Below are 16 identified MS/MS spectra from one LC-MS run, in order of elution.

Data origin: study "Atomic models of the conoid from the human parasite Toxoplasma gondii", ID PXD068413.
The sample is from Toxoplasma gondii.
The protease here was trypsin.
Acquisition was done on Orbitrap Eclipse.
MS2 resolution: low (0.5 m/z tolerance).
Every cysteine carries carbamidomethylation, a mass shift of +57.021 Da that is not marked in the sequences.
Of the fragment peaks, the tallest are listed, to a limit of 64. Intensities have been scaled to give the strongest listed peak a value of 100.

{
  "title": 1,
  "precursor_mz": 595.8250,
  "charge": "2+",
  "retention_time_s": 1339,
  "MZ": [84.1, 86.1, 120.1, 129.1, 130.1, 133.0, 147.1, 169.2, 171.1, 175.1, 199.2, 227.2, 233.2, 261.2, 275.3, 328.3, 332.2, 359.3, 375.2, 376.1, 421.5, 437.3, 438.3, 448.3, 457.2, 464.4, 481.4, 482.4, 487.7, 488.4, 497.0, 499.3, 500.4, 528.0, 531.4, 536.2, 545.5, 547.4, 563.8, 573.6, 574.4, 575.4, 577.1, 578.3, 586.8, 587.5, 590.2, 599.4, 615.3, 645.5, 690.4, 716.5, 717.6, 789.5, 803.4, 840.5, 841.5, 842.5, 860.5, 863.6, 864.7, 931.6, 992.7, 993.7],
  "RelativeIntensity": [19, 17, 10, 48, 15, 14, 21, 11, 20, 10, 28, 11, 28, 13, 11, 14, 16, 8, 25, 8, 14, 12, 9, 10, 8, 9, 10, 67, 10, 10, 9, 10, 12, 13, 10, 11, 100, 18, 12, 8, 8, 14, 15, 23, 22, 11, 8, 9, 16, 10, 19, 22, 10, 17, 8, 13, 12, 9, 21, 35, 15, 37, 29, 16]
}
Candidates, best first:
1. TPEFAEQIKK: 99%
Explained peaks: 545.5 y9(2+), 129.1 y1-H2O, 863.6 y7, 992.7 y8, 199.2 b2, 586.8 prec-H2O(2+), 716.5 y6, 147.1 y1, 171.1 a2, 86.1 imm. L/I, 993.7 y8 13C, 864.7 y7 13C, 328.3 b3, 275.3 y2, 645.5 y5, 717.6 y6 13C, 120.1 imm. F, 497.0 y8(2+), 457.2 b4-H2O, 803.4 b7

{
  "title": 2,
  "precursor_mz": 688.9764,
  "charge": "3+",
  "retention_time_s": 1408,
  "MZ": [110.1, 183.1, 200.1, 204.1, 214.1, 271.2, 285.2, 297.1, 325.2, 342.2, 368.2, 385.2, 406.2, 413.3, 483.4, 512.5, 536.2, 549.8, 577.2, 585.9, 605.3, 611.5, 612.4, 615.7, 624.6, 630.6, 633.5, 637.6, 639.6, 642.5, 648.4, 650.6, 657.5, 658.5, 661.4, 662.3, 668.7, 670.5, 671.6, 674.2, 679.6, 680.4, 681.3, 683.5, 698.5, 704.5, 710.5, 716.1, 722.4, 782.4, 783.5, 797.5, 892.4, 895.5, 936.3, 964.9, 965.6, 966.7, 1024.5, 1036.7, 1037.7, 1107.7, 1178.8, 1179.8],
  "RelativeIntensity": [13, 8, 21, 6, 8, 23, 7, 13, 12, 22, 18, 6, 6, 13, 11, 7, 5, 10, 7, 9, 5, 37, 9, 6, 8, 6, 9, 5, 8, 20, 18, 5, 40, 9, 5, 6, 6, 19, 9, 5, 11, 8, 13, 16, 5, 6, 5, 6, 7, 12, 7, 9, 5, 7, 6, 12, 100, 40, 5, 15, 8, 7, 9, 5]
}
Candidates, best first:
1. HGGDRPASSASFLTCDGSSR: 90%
Explained peaks: 342.2 b11(3+), 642.5 b13(2+), 110.1 imm. H, 681.3 y6, 782.4 y7, 964.9 y19(2+), 585.9 b12(2+), 633.5 b13-H2O(2+), 624.6 y18(3+), 895.5 y8, 783.5 y7 13C, 512.5 b11(2+), 406.2 y4, 1024.5 y9-H2O

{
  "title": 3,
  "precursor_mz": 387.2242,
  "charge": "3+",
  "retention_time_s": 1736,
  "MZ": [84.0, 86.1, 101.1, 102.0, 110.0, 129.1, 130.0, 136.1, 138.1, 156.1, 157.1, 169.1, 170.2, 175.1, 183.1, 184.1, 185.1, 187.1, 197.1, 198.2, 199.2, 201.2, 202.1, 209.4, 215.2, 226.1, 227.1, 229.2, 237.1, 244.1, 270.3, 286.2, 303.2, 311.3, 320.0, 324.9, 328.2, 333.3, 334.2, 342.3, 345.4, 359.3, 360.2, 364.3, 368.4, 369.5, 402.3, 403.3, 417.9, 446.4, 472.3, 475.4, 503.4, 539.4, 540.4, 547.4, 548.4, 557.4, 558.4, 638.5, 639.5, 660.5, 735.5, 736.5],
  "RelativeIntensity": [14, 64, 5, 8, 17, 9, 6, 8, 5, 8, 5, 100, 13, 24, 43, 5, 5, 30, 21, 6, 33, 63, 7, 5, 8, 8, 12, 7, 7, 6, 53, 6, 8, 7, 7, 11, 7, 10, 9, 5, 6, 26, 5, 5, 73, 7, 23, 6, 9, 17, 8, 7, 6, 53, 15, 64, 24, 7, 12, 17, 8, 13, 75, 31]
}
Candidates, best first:
1. EVPVPVHVQR: 99%
Explained peaks: 735.5 y6, 368.4 y6(2+), 201.2 a2, 539.4 y4, 270.3 y4(2+), 736.5 y6 13C, 175.1 y1, 402.3 y3, 110.0 imm. H, 638.5 y5, 540.4 y4 13C, 417.9 y7(2+), 102.0 a1, 303.2 y2, 639.5 y5 13C, 229.2 b2, 320.0 y5(2+), 286.2 y2-NH3, 403.3 y3 13C

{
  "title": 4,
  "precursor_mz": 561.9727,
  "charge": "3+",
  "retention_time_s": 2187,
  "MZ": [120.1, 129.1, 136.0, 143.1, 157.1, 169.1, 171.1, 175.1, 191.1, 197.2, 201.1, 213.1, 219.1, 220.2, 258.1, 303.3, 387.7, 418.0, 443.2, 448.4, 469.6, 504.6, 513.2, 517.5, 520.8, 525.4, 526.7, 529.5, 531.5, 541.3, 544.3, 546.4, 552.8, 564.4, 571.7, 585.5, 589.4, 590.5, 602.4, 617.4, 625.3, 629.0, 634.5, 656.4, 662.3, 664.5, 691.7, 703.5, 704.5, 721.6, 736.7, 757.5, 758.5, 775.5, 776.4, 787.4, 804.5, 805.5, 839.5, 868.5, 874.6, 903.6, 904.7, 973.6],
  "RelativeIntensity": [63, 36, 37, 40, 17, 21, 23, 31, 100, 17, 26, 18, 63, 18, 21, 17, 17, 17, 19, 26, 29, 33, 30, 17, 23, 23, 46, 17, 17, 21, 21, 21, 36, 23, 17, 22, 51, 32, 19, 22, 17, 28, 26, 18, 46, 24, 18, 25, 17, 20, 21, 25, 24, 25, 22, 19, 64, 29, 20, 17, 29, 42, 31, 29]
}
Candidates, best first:
1. AVDAASPVVSGELGAGKR: 90%
Explained peaks: 143.1 a2, 175.1 y1, 874.6 y9, 973.6 y10, 629.0 y13(2+), 757.5 y16(2+), 664.5 y14(2+), 171.1 b2, 585.5 y12(2+), 787.4 y8, 303.3 y2, 157.1 y1-H2O

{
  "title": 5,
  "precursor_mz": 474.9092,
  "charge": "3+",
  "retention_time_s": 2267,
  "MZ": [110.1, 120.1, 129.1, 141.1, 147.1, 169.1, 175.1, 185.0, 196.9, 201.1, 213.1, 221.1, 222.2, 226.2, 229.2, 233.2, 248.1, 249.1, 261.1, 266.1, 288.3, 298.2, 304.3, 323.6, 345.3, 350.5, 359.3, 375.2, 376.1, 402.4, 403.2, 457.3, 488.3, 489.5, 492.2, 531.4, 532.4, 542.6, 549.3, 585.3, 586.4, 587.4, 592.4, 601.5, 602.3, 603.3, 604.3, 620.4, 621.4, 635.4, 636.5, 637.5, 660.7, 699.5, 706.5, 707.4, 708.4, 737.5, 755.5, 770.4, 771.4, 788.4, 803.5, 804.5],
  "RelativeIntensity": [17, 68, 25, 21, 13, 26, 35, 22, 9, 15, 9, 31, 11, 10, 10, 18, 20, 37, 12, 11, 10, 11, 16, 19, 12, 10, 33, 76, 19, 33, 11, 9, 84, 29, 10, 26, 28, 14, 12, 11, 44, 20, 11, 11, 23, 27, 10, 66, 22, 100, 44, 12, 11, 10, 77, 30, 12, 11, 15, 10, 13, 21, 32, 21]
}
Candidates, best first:
1. QHGPEAPAFLAER: 99%
Explained peaks: 635.4 y5, 488.3 y4, 706.5 y6, 375.2 y3, 120.1 imm. F, 620.4 b6, 636.5 y5 13C, 249.1 b2-NH3, 175.1 y1, 402.4 y7(2+), 359.3 b7(2+), 803.5 y7, 707.4 y6 13C, 489.5 y4 13C, 602.3 b6-H2O, 621.4 b6 13C, 804.5 y7 13C, 788.4 b8, 248.1 b2-H2O, 376.1 y3 13C, 110.1 imm. H, 304.3 y2, 549.3 b5, 266.1 b2, 770.4 b8-H2O

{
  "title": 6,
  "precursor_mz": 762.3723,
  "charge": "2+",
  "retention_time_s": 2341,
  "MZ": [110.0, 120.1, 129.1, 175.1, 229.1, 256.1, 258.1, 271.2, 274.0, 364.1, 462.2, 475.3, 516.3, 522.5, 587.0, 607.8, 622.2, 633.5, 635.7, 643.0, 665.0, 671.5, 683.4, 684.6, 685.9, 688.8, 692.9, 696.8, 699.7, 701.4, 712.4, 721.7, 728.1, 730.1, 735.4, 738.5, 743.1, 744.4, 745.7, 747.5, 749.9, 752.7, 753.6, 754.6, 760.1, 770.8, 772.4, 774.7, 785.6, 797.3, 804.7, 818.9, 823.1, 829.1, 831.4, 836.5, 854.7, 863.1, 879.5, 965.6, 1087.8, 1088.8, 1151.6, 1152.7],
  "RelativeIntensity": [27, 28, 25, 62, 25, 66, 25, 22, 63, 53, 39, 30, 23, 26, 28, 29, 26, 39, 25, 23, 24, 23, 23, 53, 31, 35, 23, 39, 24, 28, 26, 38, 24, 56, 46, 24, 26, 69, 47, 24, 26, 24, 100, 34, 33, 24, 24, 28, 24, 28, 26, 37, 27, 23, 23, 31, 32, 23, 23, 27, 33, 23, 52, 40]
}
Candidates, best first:
1. SSVVGEETSVGIM[Oxidation]GR: 90%
Explained peaks: 753.6 prec-H2O(2+), 175.1 y1 or b2, 1151.6 y11, 735.4 y7, 1152.7 y11 13C, 836.5 y8, 965.6 y9

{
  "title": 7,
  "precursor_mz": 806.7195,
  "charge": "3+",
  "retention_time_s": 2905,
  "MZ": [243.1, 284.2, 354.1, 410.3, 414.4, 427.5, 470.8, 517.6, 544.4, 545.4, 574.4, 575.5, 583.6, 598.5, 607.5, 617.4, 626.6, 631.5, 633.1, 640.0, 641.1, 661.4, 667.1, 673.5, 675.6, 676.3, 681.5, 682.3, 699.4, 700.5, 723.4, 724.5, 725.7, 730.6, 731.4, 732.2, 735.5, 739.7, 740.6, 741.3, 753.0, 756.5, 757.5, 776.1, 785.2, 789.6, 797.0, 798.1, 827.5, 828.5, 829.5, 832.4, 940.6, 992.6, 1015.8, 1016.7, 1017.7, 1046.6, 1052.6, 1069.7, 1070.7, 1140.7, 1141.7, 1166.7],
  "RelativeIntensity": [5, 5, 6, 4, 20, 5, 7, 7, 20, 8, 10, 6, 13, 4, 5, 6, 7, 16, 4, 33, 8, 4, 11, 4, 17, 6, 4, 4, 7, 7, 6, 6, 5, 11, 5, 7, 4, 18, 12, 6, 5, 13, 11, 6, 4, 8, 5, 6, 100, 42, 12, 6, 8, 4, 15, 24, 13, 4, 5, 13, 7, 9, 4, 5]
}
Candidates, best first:
1. QGHSM[Oxidation]AAGPPTNLAEIPGEPAGSGR: 99%
Explained peaks: 827.5 y9, 828.5 y9 13C, 640.0 b13(2+), 414.4 y9(2+), 544.4 y6, 675.6 b14(2+) or y14-H2O(2+), 756.5 b8, 583.6 b12(2+), 1069.7 y11, 730.6 y8, 574.4 b12-H2O(2+), 1140.7 y12, 940.6 y10, 545.4 y6 13C, 1070.7 y11 13C, 699.4 b7, 731.4 y8 13C, 1052.6 y11-NH3, 673.5 y7, 1141.7 y12 13C, 410.3 b4

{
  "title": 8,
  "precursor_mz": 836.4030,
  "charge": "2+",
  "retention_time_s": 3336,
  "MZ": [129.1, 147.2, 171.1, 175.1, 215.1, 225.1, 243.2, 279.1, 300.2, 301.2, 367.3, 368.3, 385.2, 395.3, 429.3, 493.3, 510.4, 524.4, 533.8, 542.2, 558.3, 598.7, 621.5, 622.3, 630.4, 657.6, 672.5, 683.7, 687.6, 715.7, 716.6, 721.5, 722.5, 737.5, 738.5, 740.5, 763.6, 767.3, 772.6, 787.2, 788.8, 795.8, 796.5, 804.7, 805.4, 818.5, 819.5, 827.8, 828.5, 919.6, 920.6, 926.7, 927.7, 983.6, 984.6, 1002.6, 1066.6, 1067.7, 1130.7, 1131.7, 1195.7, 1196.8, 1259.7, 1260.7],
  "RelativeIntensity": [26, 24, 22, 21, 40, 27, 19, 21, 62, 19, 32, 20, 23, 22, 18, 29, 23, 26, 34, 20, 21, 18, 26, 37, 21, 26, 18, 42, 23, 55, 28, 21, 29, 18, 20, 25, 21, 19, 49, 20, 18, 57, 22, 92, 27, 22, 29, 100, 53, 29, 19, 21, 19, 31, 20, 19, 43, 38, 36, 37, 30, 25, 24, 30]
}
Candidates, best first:
1. ELGLEFM[Oxidation]DVEAM[Oxidation]KK: 99%
Explained peaks: 827.8 prec-H2O(2+), 300.2 b3, 715.7 y12(2+), 215.1 a2, 622.3 y5, 1130.7 y9, 983.6 y8, 493.3 y4, 819.5 y7-NH3, 225.1 b2-H2O, 129.1 y1-H2O, 1259.7 y10, 147.2 y1, 385.2 a4, 395.3 b4-H2O, 818.5 y7-H2O or b7-H2O, 630.4 y10(2+), 721.5 y6, 984.6 y8 13C, 542.2 b5, 243.2 b2

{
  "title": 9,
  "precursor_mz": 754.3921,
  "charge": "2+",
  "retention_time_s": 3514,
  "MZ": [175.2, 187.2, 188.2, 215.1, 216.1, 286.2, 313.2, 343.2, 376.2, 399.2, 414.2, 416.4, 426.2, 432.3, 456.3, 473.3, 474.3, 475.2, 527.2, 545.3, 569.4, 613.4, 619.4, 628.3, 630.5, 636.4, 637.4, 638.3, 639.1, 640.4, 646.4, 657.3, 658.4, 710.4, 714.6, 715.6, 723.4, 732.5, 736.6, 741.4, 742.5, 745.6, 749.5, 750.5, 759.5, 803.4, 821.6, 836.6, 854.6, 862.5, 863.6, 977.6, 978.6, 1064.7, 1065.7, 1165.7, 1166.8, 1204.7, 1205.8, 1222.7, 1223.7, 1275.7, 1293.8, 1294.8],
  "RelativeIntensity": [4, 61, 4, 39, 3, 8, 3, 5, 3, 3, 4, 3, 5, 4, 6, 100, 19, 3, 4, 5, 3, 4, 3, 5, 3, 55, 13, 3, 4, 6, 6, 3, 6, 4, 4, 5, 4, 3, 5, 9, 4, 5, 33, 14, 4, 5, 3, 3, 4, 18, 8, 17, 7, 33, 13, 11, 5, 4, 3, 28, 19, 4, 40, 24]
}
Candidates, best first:
1. TLAGTSDLLYPSNR: 99%
Explained peaks: 473.3 y4, 187.2 a2, 636.4 y5, 1293.8 y12, 215.1 b2, 1064.7 y9, 749.5 y6, 1222.7 y11, 1294.8 y12 13C, 474.3 y4 13C, 1223.7 y11 13C, 862.5 y7, 977.6 y8, 750.5 y6 13C, 637.4 y5 13C, 1065.7 y9 13C, 1165.7 y10, 741.4 b8-H2O, 863.6 y7 13C, 286.2 b3, 978.6 y8 13C, 646.4 b7, 456.3 y4-NH3, 426.2 b5-H2O, 628.3 b7-H2O, 1166.8 y10 13C, 343.2 b4, 745.6 prec-H2O(2+), 854.6 b9-H2O, 175.2 y1, 759.5 b8, 1275.7 y12-H2O, 742.5 b8-H2O 13C, 1204.7 y11-H2O, 376.2 y3, 732.5 y6-NH3, 416.4 a5, 619.4 y5-NH3, 1205.8 y11-H2O 13C

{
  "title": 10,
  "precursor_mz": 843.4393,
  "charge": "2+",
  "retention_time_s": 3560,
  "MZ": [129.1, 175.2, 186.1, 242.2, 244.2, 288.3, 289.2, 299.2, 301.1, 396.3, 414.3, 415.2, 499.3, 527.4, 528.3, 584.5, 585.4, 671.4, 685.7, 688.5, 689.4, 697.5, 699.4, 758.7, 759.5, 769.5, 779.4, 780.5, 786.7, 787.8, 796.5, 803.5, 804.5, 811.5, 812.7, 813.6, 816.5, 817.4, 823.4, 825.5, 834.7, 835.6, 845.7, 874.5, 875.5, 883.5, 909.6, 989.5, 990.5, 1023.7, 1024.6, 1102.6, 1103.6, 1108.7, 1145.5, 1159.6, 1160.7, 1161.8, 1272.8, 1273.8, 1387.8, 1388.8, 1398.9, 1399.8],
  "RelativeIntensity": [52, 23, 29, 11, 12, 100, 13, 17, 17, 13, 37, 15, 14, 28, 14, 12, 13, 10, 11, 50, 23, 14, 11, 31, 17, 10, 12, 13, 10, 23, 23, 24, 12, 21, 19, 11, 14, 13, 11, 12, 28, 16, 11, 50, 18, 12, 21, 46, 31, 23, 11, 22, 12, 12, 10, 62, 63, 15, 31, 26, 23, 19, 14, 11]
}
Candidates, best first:
1. IGKDLGLDADGVEDIR: 99%
Explained peaks: 288.3 y2, 1159.6 y11, 874.5 y8, 688.5 y6, 989.5 y9, 414.3 b4, 990.5 y9 13C, 1272.8 y12, 758.7 y14(2+), 834.7 prec-H2O(2+), 527.4 b5, 1273.8 y12 13C, 803.5 y7, 1387.8 y13, 689.4 y6 13C, 175.2 y1, 1102.6 y10, 1388.8 y13 13C, 875.5 y8 13C, 299.2 b3, 499.3 a5, 1398.9 b14, 697.5 b7, 396.3 b4-H2O, 1103.6 y10 13C, 584.5 b6, 883.5 b9, 804.5 y7 13C, 1399.8 b14 13C

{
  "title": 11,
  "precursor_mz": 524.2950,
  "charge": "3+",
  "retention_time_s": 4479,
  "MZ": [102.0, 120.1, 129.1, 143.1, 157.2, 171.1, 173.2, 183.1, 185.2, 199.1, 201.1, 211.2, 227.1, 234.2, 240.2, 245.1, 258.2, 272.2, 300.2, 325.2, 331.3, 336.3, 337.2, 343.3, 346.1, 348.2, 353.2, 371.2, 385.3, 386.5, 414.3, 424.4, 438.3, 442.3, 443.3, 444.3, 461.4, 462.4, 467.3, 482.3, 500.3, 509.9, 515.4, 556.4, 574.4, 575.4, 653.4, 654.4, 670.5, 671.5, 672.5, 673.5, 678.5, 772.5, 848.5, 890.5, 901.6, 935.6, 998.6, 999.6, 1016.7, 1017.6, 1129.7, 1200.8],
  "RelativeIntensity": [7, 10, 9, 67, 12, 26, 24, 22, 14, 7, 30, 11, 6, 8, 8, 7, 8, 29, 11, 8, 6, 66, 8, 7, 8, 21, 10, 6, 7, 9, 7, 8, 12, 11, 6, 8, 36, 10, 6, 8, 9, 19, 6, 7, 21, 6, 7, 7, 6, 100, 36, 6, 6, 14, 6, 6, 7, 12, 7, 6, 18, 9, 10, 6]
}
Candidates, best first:
1. AVSLALDETPILNSK: 99%
Explained peaks: 671.5 y6, 143.1 a2, 672.5 y6 13C, 461.4 y4, 171.1 b2, 574.4 y5, 348.2 y3, 1016.7 y9, 772.5 y7, 442.3 b5, 462.4 y4 13C, 1129.7 y10, 1017.6 y9 13C, 129.1 y1-H2O, 240.2 b3-H2O, 424.4 b5-H2O, 444.3 y4-NH3, 258.2 b3, 234.2 y2, 654.4 y6-NH3, 414.3 a5, 901.6 y8, 653.4 y6-H2O, 343.3 a4, 998.6 y9-H2O, 331.3 y3-NH3, 1200.8 y11, 670.5 b7, 575.4 y5 13C, 371.2 b4

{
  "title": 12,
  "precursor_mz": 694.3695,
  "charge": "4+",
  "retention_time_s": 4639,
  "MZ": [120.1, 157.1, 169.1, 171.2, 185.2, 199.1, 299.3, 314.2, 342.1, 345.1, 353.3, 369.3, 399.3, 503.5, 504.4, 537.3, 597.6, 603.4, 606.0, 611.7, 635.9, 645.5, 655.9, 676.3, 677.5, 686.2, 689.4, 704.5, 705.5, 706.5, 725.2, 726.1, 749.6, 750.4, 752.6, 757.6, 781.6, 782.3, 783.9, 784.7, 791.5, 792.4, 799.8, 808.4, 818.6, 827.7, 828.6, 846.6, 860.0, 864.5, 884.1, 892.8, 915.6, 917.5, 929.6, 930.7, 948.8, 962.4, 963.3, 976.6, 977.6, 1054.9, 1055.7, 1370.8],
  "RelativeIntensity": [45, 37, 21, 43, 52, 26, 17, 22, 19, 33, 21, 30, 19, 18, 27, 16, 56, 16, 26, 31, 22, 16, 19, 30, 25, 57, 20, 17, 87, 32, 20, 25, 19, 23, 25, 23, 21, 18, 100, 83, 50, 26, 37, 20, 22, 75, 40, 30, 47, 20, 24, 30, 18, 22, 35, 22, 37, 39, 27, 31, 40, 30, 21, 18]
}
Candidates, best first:
1. VVYAPHGTPVVVHPQPPFFPAFTNR: 90%
Explained peaks: 705.5 y6, 827.7 y14(2+), 597.6 y10(2+), 791.5 b15(2+), 120.1 imm. F, 171.2 a2, 962.4 b18(2+), 157.1 y1-H2O, 706.5 y6 13C, 892.8 y24(3+), 1054.9 y19(2+), 199.1 b2, 353.3 y6(2+), 781.6 y21(3+), 537.3 y4

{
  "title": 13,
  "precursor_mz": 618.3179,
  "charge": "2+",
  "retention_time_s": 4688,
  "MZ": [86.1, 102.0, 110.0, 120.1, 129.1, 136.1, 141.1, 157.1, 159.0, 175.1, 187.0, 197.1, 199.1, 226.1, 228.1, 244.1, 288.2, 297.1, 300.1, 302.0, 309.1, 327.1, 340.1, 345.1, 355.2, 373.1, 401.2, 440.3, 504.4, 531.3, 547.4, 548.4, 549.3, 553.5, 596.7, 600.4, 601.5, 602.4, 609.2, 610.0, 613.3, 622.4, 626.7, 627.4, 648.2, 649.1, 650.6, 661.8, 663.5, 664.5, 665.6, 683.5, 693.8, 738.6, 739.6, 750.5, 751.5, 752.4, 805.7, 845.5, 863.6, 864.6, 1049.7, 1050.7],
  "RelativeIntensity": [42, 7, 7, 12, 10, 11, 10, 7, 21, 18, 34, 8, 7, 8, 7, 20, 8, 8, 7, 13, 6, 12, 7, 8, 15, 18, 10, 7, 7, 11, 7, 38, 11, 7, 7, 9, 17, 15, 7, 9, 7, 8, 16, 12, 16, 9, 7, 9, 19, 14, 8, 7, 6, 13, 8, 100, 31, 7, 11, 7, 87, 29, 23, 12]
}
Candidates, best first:
1. ADGELSDFLLR: 99%
Explained peaks: 750.5 y6, 863.6 y7, 86.1 imm. L/I, 548.4 y4, 187.0 b2, 751.5 y6 13C, 864.6 y7 13C, 1049.7 y9, 159.0 a2, 244.1 b3, 663.5 y5, 175.1 y1, 373.1 b4, 355.2 b4-H2O, 120.1 imm. F, 1050.7 y9 13C, 549.3 y4 13C, 401.2 y3, 288.2 y2, 345.1 a4, 226.1 b3-H2O, 157.1 y1-H2O, 845.5 y7-H2O

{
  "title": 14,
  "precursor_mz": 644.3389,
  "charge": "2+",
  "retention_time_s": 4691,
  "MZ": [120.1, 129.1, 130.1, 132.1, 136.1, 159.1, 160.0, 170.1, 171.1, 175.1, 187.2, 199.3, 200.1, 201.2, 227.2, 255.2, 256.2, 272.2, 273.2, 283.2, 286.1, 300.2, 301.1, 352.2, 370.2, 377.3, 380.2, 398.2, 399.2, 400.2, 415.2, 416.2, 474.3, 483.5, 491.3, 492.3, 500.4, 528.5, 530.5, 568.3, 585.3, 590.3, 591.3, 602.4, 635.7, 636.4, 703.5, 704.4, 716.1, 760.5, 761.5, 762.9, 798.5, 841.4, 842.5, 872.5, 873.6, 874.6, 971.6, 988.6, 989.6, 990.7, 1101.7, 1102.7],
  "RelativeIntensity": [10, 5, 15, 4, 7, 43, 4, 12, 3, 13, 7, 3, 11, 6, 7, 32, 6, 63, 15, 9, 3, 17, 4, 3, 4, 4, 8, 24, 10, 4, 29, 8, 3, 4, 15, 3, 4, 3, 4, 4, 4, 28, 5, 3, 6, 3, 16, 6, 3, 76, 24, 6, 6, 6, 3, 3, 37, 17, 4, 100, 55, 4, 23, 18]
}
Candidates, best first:
1. WLDLGLVNSDR: 99%
Explained peaks: 988.6 y9, 760.5 y7, 272.2 a2, 989.6 y9 13C, 873.6 y8, 415.2 b3, 590.3 y5, 761.5 y7 13C, 398.2 b3-NH3, 1101.7 y10, 1102.7 y10 13C, 300.2 b2, 874.6 y8 13C, 703.5 y6, 491.3 y4, 175.1 y1, 283.2 b2-NH3, 416.2 b3 13C, 704.4 y6 13C, 591.3 y5 13C, 585.3 b5, 500.4 a4, 377.3 y3, 971.6 y9-NH3, 492.3 y4 13C, 474.3 y4-NH3, 352.2 y6(2+), 528.5 b4

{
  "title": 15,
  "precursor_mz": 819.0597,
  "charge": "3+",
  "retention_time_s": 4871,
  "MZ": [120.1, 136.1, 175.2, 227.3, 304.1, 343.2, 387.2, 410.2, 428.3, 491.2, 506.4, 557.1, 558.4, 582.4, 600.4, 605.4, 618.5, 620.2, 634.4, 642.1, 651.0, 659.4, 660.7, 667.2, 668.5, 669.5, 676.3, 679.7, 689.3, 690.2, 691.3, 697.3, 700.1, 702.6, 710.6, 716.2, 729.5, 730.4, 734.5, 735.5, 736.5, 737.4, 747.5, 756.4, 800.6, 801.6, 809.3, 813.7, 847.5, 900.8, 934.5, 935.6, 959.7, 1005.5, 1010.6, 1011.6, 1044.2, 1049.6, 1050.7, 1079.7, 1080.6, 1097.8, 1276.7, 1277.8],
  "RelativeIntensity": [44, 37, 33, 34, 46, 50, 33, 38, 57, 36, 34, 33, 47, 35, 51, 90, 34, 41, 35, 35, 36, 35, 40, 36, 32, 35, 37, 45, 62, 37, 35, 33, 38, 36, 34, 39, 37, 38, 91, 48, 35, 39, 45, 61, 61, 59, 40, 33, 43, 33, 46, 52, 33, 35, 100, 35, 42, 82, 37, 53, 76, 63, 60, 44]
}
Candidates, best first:
1. EENKVFFEGVGGLDSLEVSDER: 99%
Explained peaks: 734.5 y6, 605.4 y5, 1049.6 y9, 1080.6 b9, 1276.7 y12, 600.4 b5, 735.5 y6 13C, 934.5 y8, 304.1 y2, 747.5 b6, 1277.8 y12 13C, 120.1 imm. F, 847.5 y7, 729.5 b6-H2O, 1050.7 y9 13C, 506.4 y4, 175.2 y1

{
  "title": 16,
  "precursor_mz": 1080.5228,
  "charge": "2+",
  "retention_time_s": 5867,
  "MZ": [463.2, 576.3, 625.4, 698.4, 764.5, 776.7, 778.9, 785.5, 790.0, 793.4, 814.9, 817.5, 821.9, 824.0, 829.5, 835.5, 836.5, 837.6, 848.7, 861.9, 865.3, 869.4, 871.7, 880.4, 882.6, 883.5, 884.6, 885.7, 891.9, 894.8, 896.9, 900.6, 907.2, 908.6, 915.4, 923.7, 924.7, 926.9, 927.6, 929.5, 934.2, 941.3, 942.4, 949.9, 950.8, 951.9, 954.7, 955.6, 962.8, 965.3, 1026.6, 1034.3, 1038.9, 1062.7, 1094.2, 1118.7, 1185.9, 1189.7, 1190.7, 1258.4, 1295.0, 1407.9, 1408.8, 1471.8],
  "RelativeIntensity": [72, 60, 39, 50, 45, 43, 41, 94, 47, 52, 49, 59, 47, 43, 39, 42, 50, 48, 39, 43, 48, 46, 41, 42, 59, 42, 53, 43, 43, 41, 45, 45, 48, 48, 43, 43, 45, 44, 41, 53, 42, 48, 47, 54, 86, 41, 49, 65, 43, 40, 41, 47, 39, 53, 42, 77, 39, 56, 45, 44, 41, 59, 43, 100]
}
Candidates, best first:
1. FNPTGNNLLAYAVSYDWSK: 90%
Explained peaks: 785.5 y6, 1118.7 y9, 955.6 y8, 1189.7 y10, 884.6 y7, 698.4 y5, 1190.7 y10 13C